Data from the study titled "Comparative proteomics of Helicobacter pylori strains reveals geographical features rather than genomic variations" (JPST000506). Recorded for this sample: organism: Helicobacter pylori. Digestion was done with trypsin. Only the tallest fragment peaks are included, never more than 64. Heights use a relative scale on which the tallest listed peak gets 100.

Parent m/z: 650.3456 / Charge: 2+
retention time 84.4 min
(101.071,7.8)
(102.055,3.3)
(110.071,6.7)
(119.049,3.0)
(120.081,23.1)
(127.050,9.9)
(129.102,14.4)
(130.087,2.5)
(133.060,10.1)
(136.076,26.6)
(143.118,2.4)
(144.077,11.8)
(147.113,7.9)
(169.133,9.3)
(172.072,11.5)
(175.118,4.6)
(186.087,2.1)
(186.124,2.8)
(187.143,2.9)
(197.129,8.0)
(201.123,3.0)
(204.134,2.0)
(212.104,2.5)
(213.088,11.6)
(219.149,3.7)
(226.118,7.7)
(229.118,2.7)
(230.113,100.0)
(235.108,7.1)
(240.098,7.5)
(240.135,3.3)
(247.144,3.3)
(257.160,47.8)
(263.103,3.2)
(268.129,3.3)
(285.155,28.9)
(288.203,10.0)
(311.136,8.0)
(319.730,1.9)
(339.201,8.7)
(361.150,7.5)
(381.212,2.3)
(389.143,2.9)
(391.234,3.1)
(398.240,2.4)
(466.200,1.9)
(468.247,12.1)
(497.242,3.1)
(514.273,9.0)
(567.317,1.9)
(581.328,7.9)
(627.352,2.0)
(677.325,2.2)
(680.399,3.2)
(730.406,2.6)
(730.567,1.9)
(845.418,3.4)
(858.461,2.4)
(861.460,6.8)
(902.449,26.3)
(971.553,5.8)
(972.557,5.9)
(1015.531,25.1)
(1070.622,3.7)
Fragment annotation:
175.118,y_1 +R
514.273,y_4 +PNQ
627.352,y_5 +L
845.418,y_7 +SM
902.449,y_8 +G
1015.531,y_9 +I
172.072,b_1 +(cam)-N
285.155,b_2 +L
398.240,b_3 +I
497.242,y_4-17
268.129,b_2-17
381.212,b_3-17
144.077,a_1
257.160,a_2
101.071,immonium Q
Candidate: (cam)-NLIGSMLPNQR
Chance of being right: 0.85
Modifications: carbamidomethylation on the N-terminus; Theoretical neutral mass: 1298.6765 Da; Mass error: +0.1 ppm